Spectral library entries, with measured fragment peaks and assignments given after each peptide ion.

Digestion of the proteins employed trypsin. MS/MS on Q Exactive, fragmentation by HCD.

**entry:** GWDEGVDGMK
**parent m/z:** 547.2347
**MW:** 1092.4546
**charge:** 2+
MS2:
84.081 = 941 K-NH3 immonium
85.040 = 1926
86.097 = 4512
87.056 = 343
94.484 = 324
96.776 = 1367
98.097 = 385
101.072 = 760
102.055 = 395 E immonium
110.072 = 770
120.081 = 2915
129.102 = 1387 y1-H2O
130.065 = 1848
130.086 = 603 y1-NH3
132.081 = 8159
136.075 = 1412
143.118 = 5605
147.113 = 1594 y1
159.091 = 1226 W immonium
175.090 = 412
175.119 = 1299
177.102 = 4897
187.086 = 4338
187.143 = 352
197.129 = 417
199.088 = 1185
201.124 = 364
203.084 = 805
214.155 = 1774
216.113 = 9956 a2
242.076 = 964
244.108 = 8555 b2
244.133 = 303
245.077 = 766
245.164 = 993
249.122 = 869
290.186 = 4382
290.216 = 318
303.177 = 705
304.160 = 789
318.181 = 299
335.174 = 3621 y3
359.134 = 1688 b3
411.233 = 312
428.260 = 1493
433.205 = 323
450.200 = 1689 y4
606.289 = 3657 y6
608.279 = 329
628.384 = 306
647.299 = 1323
648.294 = 375
699.411 = 296
699.859 = 389
717.315 = 698 y7-H2O
735.332 = 2993 y7
758.327 = 334
776.342 = 4272
777.336 = 1185
779.391 = 408
818.399 = 407
850.360 = 10000 y8
862.471 = 950
889.420 = 876
Estimated probability: 99%

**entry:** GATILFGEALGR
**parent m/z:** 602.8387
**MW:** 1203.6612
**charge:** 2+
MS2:
84.045 = 424 E-H2O immonium
84.081 = 388
86.097 = 8320 L/I immonium
87.056 = 357
95.831 = 375
96.772 = 424
96.779 = 376
101.071 = 782 a2
102.055 = 553 E immonium
110.071 = 316
120.081 = 1825 F immonium
129.102 = 811
136.076 = 1035
143.118 = 703 internal-LG-CO
147.113 = 578
157.097 = 366
157.133 = 723 internal-AL-CO
169.133 = 564
171.112 = 562 internal-LG
173.129 = 385
175.119 = 1163 y1
183.149 = 604
185.092 = 779
185.128 = 696 internal-AL
185.164 = 605
187.108 = 479
187.144 = 1467 internal-TI-CO
197.128 = 518 internal-TI-H2O
199.180 = 624 internal-IL-CO
201.123 = 393
211.144 = 486
212.103 = 2367 b3-H2O
215.139 = 1610 internal-TI
216.098 = 380
227.175 = 547 internal-IL
230.113 = 3674 b3
232.141 = 1104 y2
242.149 = 384 internal-ALG
243.133 = 408
258.109 = 335 internal-GEA
279.133 = 3232
297.192 = 2106
299.172 = 345
315.203 = 1104 a4
325.187 = 3506 b4-H2O
343.197 = 2478 b4
345.224 = 530 y3
393.251 = 347
410.276 = 496
416.261 = 1136 y4
428.286 = 818
438.270 = 984 b5-H2O
439.278 = 262
472.255 = 535
545.302 = 767 y5
546.298 = 515
631.352 = 336
668.397 = 702
749.392 = 10000 y7
820.406 = 380
862.477 = 6704 y8
907.497 = 366
961.472 = 353
975.561 = 782 y9
Estimated probability: 99%

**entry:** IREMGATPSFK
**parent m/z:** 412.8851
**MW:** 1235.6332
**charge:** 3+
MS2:
86.097 = 10000 L/I immonium
87.056 = 864
88.040 = 1046
96.773 = 560
101.071 = 677
102.055 = 1144 E immonium
104.053 = 1113 M immonium
106.032 = 964
110.071 = 894
115.087 = 928
120.081 = 6914 F immonium
129.102 = 4124 y1-H2O
130.086 = 1401 y1-NH3
136.076 = 1545
143.082 = 500
143.118 = 2627
147.113 = 2627 y1
157.133 = 634
158.092 = 494
171.112 = 936
173.092 = 621
175.119 = 2783
183.113 = 721
185.091 = 517
185.128 = 487
185.165 = 640
186.123 = 508
187.144 = 783
197.128 = 687
200.139 = 614
207.113 = 536
215.138 = 561
228.134 = 565
239.636 = 1521 y4(2+)
240.135 = 545
248.160 = 2410
250.629 = 687
288.202 = 670
294.181 = 1064 y2
312.154 = 649
322.188 = 658
354.704 = 787
359.710 = 1282
363.187 = 1232
381.214 = 1068 y3
398.205 = 836
399.241 = 610 b3
426.193 = 1063
462.256 = 685
478.266 = 2595 y4
482.282 = 548
495.769 = 541
559.308 = 745
564.351 = 581
566.275 = 741
573.264 = 2479
587.298 = 1243 b5
611.324 = 592
630.340 = 826 a6
634.290 = 622
635.296 = 1647
658.332 = 2201 b6
686.420 = 529
801.445 = 2008
Estimated probability: 99%

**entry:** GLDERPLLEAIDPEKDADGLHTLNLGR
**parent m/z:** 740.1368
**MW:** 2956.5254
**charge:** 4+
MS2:
232.140 = 2006 y2
286.139 = 1165 b3
321.156 = 2299
345.225 = 1415 y3
349.150 = 1973
405.732 = 2564 y7(2+)
420.227 = 1839
448.215 = 1210
459.267 = 1363 y4
490.784 = 3713 y9(2+)
492.293 = 2505
512.274 = 1824 b9(2+)
545.953 = 5768 y15(3+)
547.796 = 2085 b10(2+)
572.357 = 1755 y5
584.299 = 1532 y16(3+)
591.363 = 1749
600.308 = 1210
617.340 = 5883
641.332 = 1169 y12(2+)
656.285 = 1251 internal-PEKDAD
668.855 = 1186 y24(4+)
673.405 = 4543 y6
690.311 = 1269
705.380 = 1501 y13(2+)
720.400 = 1498
721.393 = 1157
730.430 = 1937
731.432 = 2654
735.638 = 1825 prec-H2O(4+)
735.887 = 3554 prec-NH3(4+)
736.135 = 3308 prec-NH3(4+) isotope
748.361 = 1233
781.422 = 1344 b7
809.428 = 1299 y15-H2O(2+)
809.917 = 1164 y15-NH3(2+)
810.453 = 1987 y7
818.425 = 7500 y15(2+)
823.429 = 1923
826.386 = 1238
859.465 = 4154
860.467 = 6412
875.939 = 2915 y16(2+)
886.432 = 1693
894.504 = 1509 b8
905.484 = 1366
916.451 = 2284
923.485 = 1524 y17-H2O(2+)
957.470 = 2976
958.530 = 3346
959.540 = 5616
962.505 = 1758
980.558 = 1423 y9
989.491 = 2601 b18(2+)
1019.525 = 5233
1023.544 = 2598 b9
1029.575 = 4042
1030.575 = 10000
1074.541 = 1174 b20(2+)
1094.583 = 3274 b10
1129.647 = 3551
1148.569 = 2640
1207.667 = 1642 b11
1322.694 = 5498 b12
Estimated probability: 99%